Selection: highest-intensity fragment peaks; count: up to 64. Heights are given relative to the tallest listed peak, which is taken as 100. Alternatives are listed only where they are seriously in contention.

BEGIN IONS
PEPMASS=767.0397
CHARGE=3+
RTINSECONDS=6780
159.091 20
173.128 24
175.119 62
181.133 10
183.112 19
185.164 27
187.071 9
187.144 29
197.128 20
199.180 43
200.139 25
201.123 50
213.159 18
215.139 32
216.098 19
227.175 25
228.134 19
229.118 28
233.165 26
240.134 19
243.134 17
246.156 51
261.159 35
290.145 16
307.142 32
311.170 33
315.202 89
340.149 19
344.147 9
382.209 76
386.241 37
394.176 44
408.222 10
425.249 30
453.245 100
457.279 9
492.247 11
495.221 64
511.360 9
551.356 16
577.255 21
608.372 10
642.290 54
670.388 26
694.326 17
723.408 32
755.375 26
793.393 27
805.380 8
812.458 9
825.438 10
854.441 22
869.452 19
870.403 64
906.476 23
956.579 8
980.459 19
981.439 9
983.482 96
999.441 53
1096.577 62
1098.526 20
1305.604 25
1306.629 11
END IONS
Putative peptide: [Carbamidomethyl]-LALMLNDMELVEDIFTSC[Carbamidomethyl]K
Confidence: less likely, 15%
Other possibilities: LALM[Carbamidomethyl]LNDMELVEDIFTSC[Carbamidomethyl]K, less likely, 10%; LALMLNDM[Carbamidomethyl]ELVEDIFTSC[Carbamidomethyl]K, less likely, 10%; none of these, more likely than not, 65%
Marked peaks under the best match:
mz,ion
307.14,y2+
394.18,y3+
495.22,y4+
642.29,y5+
755.38,y6+
870.40,y7+
999.44,y8+
1098.53,y9+
981.44,y8-H2O+

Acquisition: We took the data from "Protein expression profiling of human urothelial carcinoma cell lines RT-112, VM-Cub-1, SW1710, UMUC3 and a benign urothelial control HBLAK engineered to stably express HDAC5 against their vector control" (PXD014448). Derived from Homo sapiens. Sample conditions: strain: VM-CUB-1; material: cultured cells; genotype: HDAC5 overexpression (lentiviral); health: urothelial carcinoma; medium: DMEM GlutaMAX with 10% fetal calf serum. The protein sample was treated with trypsin for digestion. Instrument and fragmentation method: Q Exactive, HCD.